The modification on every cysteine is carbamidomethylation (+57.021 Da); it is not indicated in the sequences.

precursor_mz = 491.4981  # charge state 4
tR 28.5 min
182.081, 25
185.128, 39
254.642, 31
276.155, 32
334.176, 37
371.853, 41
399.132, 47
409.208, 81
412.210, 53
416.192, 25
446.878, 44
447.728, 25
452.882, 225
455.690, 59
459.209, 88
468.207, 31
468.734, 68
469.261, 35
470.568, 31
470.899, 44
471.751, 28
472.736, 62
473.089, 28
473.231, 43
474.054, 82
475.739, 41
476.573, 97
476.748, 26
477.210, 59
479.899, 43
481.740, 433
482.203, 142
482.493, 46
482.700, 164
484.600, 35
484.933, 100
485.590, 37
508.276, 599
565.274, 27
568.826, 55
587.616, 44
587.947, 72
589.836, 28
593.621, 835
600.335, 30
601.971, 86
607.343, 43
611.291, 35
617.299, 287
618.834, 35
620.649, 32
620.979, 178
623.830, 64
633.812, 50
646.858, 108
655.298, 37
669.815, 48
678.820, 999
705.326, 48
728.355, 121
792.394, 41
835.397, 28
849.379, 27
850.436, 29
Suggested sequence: LASM(ox)TRGTHAANEVVDKF
Estimated probability: 0.90
Close rivals: n/a
Mods: oxidation on M4
Elemental formula: C83H135N25O28S
Precursor error: +0.2 ppm
From protein: COP9 signalosome complex subunit 6 (CHLRE_11g467647v5, Q2MJW1)
Precursor neutral mass: 1961.963 Da
Order not shown by the fragments: S3-A11, N12-E13, K17-F18
Peak assignments: 185.128 b2; 254.642 y4++; 371.853 b11+++; 409.208 y3; 452.882 b13+++; 508.276 y4; 593.621 y16+++; 607.343 y5; 617.299 y17+++; 669.815 b13-H2O++; 678.820 b13++; 728.355 b14++; 835.397 b16++; 850.436 y7

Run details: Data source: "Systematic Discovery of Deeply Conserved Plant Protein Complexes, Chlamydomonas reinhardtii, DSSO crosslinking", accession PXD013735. Biological source: Chlamydomonas reinhardtii. Co-fractionation and crosslinking mass spectrometry to discover conserved protein complexes in Chlamydomonas reinhardtii. A native cell extract was separated by size exclusion chromatography. Each fraction was crosslinked with DSSO and digested with trypsin or chymotrypsin, and each digest was run twice. Recorded for this sample: run type: fraction series; strain: UTEX 90; material: whole-cell native extract; treatment: DSSO crosslinking (0.5 mM, 1 hour); extract: size exclusion chromatography fraction of native extract; fraction: SEC fraction 14. Cleaved with chymotrypsin. Instrument used: Orbitrap Fusion Lumos. Fragmentation used: CID.